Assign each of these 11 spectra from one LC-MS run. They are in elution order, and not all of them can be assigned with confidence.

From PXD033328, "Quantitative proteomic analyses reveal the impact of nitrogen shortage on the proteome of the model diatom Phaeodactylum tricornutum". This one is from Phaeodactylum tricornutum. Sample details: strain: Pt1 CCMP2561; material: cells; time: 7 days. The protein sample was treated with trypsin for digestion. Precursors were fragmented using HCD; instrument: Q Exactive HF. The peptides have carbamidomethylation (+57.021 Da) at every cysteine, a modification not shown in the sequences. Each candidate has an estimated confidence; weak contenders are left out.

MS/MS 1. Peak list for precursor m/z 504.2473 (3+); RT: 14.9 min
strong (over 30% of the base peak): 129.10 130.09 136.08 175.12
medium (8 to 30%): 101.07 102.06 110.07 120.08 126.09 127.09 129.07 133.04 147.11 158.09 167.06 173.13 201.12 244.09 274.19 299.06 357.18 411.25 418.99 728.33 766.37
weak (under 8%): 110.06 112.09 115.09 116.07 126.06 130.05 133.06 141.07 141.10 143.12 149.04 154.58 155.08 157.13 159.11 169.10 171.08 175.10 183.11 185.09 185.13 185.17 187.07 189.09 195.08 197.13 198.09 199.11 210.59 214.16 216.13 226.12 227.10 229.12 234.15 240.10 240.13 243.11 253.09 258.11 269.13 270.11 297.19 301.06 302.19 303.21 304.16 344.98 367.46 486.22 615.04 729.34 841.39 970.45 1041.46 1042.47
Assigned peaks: 175.12 [y1+]; 110.07 [H immonium]; 101.07 [Q immonium]; 766.37 [b7-NH3+]; 411.25 [y3+]; 201.12 [a2+]; 728.33 [y6+]; 357.18 [b3+]; 158.09 [y1-NH3+]; 274.19 [y2+]; 1042.47 [y9+ M+1]; 1041.46 [y9+]; 229.12 [b2+]; 970.45 [y8+]; 112.09 [R-NH3 immonium]
Ranked matches:
1) LDQIANQSDDHVR, 95%

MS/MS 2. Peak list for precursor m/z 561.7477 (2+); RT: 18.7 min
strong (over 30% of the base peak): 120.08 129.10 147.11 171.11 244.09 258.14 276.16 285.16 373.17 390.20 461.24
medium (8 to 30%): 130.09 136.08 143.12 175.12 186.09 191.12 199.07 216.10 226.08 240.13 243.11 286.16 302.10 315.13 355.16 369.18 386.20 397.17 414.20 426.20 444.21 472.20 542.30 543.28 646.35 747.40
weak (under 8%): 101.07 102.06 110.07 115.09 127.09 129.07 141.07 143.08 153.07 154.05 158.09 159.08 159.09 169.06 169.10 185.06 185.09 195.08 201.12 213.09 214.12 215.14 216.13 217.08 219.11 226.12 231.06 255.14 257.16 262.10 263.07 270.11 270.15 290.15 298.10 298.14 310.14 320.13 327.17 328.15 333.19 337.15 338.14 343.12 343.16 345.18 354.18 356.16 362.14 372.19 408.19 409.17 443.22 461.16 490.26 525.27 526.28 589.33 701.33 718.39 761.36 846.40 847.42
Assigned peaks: nothing assigned
Ranked matches: unknown

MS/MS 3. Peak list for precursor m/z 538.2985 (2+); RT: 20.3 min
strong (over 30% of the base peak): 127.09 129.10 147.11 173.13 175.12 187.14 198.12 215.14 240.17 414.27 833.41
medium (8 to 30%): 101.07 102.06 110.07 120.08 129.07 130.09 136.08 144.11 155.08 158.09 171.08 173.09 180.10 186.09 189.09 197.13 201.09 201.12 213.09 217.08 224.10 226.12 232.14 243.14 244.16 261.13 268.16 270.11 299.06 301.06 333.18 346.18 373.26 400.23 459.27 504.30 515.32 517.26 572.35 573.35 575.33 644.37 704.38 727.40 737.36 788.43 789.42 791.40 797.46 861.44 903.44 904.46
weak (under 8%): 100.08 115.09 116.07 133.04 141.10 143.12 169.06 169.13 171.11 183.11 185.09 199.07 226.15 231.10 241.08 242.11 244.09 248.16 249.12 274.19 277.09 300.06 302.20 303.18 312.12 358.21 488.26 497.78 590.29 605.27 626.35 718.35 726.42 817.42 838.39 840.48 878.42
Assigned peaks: 187.14 [a2+]; 129.10 [y1-H2O+]; 215.14 [b2+]; 147.11 [y1+]; 130.09 [y1-NH3+]; 244.16 [y2+]; 268.16 [b3-H2O+]; 197.13 [b2-H2O+]; 797.46 [y8-CH4SO+]; 861.44 [y8+]; 726.42 [y7-CH4SO+]; 358.21 [y3+]; 226.15 [y2-H2O+]
Ranked matches:
1) TLATIM[Oxidation]ANPK, 30%

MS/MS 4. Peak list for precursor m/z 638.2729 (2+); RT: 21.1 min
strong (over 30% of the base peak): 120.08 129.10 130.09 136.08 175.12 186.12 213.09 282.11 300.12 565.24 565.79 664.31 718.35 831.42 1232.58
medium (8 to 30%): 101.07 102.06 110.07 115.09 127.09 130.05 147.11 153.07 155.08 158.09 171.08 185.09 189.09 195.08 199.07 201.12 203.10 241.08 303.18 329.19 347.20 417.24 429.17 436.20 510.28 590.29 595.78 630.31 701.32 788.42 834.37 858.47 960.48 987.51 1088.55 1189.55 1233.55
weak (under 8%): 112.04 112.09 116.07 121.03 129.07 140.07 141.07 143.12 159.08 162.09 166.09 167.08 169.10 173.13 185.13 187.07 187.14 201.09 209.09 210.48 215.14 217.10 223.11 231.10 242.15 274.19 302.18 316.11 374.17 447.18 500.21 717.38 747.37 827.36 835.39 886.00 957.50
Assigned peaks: 175.12 [y1+]; 120.08 [F immonium]; 213.09 [b2-H2O+]; 565.24 [y4+]; 664.31 [y5+]; 834.37 [y7-CH4SO+]; 102.06 [a1+]; 158.09 [y1-NH3+]; 203.10 [a2+]; 436.20 [y3+]; 112.09 [R-NH3 immonium]; 231.10 [b2+]
Ranked matches:
1) ETFSM[Oxidation]VECTR, 70%

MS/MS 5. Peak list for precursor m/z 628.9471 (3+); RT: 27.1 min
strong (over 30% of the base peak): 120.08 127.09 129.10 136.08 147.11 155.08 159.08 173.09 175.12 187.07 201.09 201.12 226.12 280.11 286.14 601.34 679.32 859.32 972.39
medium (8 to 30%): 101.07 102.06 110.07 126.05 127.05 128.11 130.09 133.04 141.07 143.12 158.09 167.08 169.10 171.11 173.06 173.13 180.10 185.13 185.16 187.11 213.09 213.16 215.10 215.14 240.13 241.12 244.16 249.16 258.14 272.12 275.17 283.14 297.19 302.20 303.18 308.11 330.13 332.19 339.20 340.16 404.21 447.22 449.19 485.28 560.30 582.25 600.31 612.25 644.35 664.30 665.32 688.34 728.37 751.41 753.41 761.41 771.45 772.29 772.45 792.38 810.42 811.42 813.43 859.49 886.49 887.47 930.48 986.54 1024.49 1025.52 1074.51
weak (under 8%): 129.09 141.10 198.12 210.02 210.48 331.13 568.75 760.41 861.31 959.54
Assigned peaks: nothing assigned
Ranked matches: none found

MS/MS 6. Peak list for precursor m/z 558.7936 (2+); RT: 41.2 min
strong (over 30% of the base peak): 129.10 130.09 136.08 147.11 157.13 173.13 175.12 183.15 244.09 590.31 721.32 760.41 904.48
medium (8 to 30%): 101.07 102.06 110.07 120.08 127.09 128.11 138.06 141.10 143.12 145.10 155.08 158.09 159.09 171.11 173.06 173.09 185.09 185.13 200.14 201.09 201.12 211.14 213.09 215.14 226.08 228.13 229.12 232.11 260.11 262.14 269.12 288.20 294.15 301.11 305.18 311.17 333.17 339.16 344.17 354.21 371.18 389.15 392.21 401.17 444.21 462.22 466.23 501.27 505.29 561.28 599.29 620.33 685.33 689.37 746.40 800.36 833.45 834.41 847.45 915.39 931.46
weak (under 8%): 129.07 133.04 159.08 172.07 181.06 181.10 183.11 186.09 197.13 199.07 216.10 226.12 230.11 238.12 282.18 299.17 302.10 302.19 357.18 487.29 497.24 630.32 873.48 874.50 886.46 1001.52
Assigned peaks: 175.12 [y1+]; 760.41 [y6+]; 590.31 [y4+]; 244.09 [b2+]; 226.08 [b2-H2O+]; 689.37 [y5+]; 102.06 [a1+]; 339.16 [b3-H2O+]; 101.07 [Q immonium]; 158.09 [y1-NH3+]; 344.17 [y2-NH3+]; 159.09 [W immonium]; 216.10 [a2+]; 357.18 [b3+]
Ranked matches:
1) ENIAVTQWR, 85%
Another precursor seems to contribute: LPGNIDLSGTK (2+), giving 147.11 [y1+]; 211.14 [b2+]; 305.18 [y3+]; 392.21 [y4+]; 505.29 [y5+]; 620.33 [y6+]; 847.45 [y8+]; 904.48 [y9+]

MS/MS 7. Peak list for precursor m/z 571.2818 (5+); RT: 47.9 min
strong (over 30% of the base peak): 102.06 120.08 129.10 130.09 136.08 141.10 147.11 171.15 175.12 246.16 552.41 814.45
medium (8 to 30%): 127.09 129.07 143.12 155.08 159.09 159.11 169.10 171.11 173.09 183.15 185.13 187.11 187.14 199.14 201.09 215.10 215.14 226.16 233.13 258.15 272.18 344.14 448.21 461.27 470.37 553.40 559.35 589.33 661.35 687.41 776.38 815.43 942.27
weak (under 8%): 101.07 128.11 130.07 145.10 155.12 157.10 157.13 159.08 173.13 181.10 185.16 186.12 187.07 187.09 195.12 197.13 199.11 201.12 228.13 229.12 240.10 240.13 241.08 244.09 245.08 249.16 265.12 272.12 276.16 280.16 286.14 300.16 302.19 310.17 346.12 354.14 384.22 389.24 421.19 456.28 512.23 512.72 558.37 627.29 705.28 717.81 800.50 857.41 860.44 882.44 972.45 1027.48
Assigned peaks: nothing assigned
Ranked matches: unassigned

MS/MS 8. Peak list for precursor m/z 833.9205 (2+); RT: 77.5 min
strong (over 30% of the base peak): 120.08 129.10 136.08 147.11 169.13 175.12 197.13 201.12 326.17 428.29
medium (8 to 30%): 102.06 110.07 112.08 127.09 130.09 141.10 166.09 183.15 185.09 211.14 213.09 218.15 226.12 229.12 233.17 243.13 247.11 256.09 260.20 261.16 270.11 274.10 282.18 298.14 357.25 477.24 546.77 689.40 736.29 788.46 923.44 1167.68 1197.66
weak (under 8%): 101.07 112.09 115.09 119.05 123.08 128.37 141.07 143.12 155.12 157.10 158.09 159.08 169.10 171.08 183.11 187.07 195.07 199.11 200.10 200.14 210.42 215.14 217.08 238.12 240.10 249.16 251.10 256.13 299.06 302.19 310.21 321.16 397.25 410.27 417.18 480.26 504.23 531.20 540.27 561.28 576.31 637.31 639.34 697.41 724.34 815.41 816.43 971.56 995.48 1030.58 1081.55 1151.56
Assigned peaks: 136.08 [Y immonium]; 120.08 [F immonium]; 129.10 [y1-H2O+]; 147.11 [y1+]; 233.17 [a2+]; 923.44 [y8+]; 298.14 [int(PAE)]; 130.09 [y1-NH3+]; 261.16 [b2+]; 260.20 [y2+]; 102.06 [E immonium]; 1151.56 [y10+]; 238.12 [int(SPA-H2O)]; 256.13 [int(SPA)]; 815.41 [b8+]; 724.34 [y6+]; 101.07 [Q immonium]; 561.28 [y5+]
Ranked matches:
1) FLSPAEVAQYEGDIK, 85%

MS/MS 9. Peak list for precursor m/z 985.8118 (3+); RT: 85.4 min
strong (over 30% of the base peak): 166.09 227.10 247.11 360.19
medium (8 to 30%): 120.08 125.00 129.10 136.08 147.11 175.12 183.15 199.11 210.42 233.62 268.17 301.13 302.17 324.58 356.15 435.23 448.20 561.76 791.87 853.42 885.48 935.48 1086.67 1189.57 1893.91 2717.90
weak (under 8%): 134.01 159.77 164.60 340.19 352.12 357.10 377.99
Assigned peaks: nothing assigned
Ranked matches: none found

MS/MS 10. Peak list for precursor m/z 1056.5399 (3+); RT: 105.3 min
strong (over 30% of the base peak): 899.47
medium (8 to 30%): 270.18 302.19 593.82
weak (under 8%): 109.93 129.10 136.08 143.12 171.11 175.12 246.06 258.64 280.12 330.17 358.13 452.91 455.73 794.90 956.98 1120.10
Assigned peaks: 899.47 [y15++]; 270.18 [b3+]; 1120.10 [y19++]; 171.11 [b2+]; 143.12 [a2+]; 956.98 [y16++]; 330.17 [int(LDT)]; 175.12 [y1+]
Ranked matches:
1) IGVLDTSNENLVDPIWTDRPEVPTSPFR, 60%

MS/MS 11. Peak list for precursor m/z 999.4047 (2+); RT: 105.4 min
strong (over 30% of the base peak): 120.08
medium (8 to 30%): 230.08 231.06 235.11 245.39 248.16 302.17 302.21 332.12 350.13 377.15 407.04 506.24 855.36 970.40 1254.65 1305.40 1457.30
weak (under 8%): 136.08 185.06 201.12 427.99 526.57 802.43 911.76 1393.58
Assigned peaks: nothing assigned
Ranked matches: not identified